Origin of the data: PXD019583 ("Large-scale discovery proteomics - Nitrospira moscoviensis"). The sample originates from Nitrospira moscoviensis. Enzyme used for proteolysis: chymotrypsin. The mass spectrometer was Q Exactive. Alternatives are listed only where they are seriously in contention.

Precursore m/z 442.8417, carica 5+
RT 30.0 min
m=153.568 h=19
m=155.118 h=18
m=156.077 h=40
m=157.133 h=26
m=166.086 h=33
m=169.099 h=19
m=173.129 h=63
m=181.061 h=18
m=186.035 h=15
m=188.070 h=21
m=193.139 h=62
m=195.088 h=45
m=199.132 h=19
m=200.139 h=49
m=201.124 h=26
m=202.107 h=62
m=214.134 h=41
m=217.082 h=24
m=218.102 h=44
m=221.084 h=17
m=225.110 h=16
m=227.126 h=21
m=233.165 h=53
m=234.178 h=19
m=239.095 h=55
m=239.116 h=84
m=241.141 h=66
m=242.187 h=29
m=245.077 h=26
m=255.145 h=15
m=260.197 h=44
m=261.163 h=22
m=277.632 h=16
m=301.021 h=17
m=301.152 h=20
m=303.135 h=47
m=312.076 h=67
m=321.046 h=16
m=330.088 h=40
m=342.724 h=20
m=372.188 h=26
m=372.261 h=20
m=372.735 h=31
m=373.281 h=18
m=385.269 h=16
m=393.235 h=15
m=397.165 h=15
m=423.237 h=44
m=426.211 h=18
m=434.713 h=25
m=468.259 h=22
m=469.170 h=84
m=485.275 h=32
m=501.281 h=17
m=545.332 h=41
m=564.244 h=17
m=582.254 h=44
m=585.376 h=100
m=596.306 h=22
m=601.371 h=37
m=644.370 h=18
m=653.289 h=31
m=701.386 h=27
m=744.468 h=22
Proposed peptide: THDDLAKSLQDEIAKGDIKL
Assignment confidence: probable, 90%
PTMs: none
Molecular formula: C95H160N26O34
Precursor mass error: +5.9 ppm
Cleavages seen: 9 of 19
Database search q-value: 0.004
Protein's organism: Nitrospira moscoviensis
Neutral mass: 2209.172 Da
Peptide ends: one end was not made by the enzyme
Fragment matches:
239.12 b(2)
469.17 b(4)
260.20 y(2)
582.25 b(5)
545.33 y(5)
372.74 y(7)(2+)
653.29 b(6)
242.19 y(2)-H2O
372.19 internal-AKGD
434.71 b(8)(2+)
744.47 y(7)
301.15 internal-KGD
373.28 y(3)
564.24 b(5)-H2O